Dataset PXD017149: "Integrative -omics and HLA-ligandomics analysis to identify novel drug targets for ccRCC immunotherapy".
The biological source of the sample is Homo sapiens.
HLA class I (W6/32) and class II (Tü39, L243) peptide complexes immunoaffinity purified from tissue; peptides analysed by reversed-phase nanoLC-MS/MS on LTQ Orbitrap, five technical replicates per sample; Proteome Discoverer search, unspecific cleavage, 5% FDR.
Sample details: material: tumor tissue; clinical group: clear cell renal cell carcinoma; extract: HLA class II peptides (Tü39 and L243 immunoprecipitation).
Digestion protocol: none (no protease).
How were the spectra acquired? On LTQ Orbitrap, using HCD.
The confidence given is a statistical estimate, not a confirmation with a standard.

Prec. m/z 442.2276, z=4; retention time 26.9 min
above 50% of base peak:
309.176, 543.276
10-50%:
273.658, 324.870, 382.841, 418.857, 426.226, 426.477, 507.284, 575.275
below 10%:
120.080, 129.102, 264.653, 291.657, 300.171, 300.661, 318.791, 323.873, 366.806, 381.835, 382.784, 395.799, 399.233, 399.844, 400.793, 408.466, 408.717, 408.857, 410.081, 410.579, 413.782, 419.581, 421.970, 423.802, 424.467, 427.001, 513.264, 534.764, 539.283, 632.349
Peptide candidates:
1) REIFNM(+15.99)ARDQRSRA	tentative
Peak annotations:
- 120.080: imm. F
- 264.653: b4-H2O++
- 273.658: b4++
- 300.171: y5-H2O++
- 300.661: y5-NH3++
- 309.176: y5++
- 399.233: b3
- 426.226: precursor-CH4SO++++
- 426.477: precursor-CH4SO++++ M+1
- 575.275: b9++